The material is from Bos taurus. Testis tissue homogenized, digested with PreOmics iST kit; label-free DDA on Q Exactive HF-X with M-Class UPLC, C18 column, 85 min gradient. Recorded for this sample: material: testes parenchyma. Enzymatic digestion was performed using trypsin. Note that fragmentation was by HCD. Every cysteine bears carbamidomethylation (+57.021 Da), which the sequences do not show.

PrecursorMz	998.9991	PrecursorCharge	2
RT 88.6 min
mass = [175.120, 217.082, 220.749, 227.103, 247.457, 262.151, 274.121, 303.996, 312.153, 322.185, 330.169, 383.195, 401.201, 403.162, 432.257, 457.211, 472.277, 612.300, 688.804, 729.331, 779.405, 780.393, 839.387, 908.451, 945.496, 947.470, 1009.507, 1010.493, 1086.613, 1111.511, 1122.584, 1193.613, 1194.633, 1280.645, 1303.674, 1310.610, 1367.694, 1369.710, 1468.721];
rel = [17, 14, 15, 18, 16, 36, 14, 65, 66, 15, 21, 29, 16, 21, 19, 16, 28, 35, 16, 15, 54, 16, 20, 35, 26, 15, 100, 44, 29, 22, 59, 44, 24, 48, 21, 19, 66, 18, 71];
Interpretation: ESLAQTSSAITESLM[Oxidation]GISR
Chance of being right: 0.99
Modified residues: oxidation on M15 | Precursor error: +2.7 ppm | Matched intensity: 62% | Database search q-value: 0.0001 | Species: Bos taurus | Measured neutral mass: 1995.984 Da
Labelled peaks: 175.120 [y1], 217.082 [b2], 262.151 [y2], 312.153 [b3-H2O], 330.169 [b3], 383.195 [b4-H2O], 401.201 [b4], 432.257 [y4], 612.300 [b6-H2O], 779.405 [y7], 908.451 [y8], 945.496 [y9-CH4SO], 1009.507 [y9], 1122.584 [y10], 1193.613 [y11], 1280.645 [y12], 1367.694 [y13], 1468.721 [y14]